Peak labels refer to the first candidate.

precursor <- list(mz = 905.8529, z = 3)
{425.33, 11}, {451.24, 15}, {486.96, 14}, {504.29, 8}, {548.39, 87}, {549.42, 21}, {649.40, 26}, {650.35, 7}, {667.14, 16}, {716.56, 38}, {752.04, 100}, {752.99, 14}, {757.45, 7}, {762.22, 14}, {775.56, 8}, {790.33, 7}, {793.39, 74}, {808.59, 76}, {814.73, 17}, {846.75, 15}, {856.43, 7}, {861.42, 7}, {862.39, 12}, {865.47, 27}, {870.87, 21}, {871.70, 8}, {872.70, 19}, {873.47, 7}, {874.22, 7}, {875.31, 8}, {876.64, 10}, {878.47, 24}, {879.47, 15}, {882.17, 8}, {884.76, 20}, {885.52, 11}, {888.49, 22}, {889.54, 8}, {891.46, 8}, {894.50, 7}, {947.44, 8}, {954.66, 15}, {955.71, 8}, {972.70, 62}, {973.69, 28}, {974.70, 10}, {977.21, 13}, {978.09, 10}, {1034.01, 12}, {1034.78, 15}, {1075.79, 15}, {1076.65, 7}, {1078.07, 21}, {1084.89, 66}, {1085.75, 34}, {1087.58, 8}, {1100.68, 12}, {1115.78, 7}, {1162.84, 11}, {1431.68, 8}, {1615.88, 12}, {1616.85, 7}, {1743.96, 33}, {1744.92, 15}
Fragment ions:
y1 +K[TMTpro] 451.24
y2 +P 548.39
y3 +T 649.40
y6 +PLL 972.70
y6(2+) 486.96
y7 +Q 1100.68
b2 +[TMTpro]-AQ 504.29
b5 +PGV 757.45
b10(2+) 667.14
b11 +V 1431.68
b11(2+) 716.56
b12(2+) +A 752.04
b13 +L 1615.88
b13(2+) 808.59
b14 +Q 1743.96
b14(2+) 872.70
b17(2+) +PLL 1034.01
b18(2+) +T 1084.89
y6-H2O 954.66
b18-H2O(2+) 1075.79
y2 M+1 549.42
y3 M+1 650.35
y6 M+1 973.69
b13 M+1 1616.85
b14 M+1 1744.92
Peptide: [TMTpro]-AQPGVSETEEVALQPLLTPK[TMTpro] [99%]
Modified residues: a TMTpro tag on the N-terminus and a TMTpro tag on K20; Chemical formula: C109[13C]14H205N25[15N]4O38; Monoisotopic mass: 2714.5351 Da; Bond coverage: 10 of 19; From protein: Palmitoyltransferase ZDHHC5 (ZDHHC5, Q9C0B5); Protein positions: 642-661; Taxon: Homo sapiens

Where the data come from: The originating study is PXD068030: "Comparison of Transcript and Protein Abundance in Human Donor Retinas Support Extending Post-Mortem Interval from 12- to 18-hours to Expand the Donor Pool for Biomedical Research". The sample comes from Homo sapiens. Experimental condition: material: retina (macular punch inferior to fovea); mixed in multiplex: post-mortem interval 12 h and 18 h, 7 donors; fraction: high pH fraction 26% acetonitrile. Digestion protease: trypsin. Instrument: Orbitrap Eclipse; fragmentation: CID. Expect fragment mass errors of up to 0.5 m/z.